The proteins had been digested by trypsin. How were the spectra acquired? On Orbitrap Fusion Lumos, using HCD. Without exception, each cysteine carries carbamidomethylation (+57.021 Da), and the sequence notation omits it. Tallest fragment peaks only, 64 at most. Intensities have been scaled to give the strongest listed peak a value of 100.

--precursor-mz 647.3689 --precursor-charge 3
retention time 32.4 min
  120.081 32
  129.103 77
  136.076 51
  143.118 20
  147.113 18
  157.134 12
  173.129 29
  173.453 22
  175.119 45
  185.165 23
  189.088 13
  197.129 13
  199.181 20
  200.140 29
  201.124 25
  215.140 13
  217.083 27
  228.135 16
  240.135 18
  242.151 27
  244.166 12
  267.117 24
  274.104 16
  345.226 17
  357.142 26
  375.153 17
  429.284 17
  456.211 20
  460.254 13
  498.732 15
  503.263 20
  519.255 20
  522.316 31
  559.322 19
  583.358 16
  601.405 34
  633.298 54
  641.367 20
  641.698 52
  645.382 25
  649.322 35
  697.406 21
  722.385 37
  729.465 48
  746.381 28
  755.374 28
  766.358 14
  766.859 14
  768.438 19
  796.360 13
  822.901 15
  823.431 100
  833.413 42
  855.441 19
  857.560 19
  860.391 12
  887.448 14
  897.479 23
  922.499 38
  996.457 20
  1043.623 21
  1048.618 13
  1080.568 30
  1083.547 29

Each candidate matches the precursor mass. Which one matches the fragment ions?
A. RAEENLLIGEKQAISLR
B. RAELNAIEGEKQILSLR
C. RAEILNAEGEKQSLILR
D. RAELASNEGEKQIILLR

C

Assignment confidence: almost certain, 99%
Labelled peaks: 641.698 (parent-17^3); 729.465 (y6); 175.119 (y1); 601.405 (y5); 522.316 (y9^2); 1083.547 (b10); 897.479 (b8); 697.406 (b6); 1043.623 (y9); 641.367 (parent-18^3); 768.438 (b7); 857.560 (y7); 429.284 (y7^2); 583.358 (b5)